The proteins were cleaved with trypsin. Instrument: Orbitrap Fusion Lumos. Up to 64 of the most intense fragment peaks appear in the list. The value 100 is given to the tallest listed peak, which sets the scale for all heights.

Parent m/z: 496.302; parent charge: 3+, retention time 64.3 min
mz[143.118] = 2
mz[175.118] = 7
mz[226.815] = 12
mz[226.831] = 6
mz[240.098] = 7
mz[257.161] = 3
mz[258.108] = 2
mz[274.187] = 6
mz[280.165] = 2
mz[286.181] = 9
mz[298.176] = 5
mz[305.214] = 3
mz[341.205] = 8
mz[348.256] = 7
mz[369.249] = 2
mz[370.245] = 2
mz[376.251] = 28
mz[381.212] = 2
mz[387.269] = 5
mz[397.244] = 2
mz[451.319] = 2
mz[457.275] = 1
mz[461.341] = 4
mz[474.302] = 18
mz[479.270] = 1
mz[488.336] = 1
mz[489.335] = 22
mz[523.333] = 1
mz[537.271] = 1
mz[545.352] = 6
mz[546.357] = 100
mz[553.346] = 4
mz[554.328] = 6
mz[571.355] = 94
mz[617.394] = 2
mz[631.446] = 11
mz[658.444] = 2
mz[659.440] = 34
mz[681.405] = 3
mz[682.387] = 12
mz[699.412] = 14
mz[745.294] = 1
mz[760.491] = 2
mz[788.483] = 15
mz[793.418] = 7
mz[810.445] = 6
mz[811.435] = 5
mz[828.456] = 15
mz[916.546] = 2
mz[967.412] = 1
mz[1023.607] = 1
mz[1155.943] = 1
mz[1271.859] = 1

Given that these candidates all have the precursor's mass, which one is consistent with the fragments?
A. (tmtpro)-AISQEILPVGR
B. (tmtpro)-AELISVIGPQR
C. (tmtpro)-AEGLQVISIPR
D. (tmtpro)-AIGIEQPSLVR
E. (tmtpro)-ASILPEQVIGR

(D)

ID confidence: 0.99
Ion assignments:
* 546.36 = b3
* 571.36 = y5
* 659.44 = b4
* 376.25 = b1
* 489.34 = b2
* 474.30 = y4
* 828.46 = y7
* 788.48 = b5
* 699.41 = y6
* 682.39 = y6-NH3
* 631.45 = a4
* 286.18 = y5 2+
* 341.21 = y6-H2O 2+
* 240.10 = int EQ-H2O
* 175.12 = y1
* 348.26 = a1
* 274.19 = y2
* 554.33 = y5-NH3
* 810.45 = y7-H2O
* 298.18 = int PSL
* 811.44 = y7-NH3
* 387.27 = y3
* 461.34 = a2
* 553.35 = y5-H2O
* 305.21 = intact tag
* 257.16 = y2-NH3
* 681.41 = y6-H2O
* 258.11 = int EQ
* 280.17 = int PSL-H2O
* 397.24 = int PSLV
* 760.49 = a5
* 916.55 = b6
* 370.25 = y3-NH3
* 457.28 = y4-NH3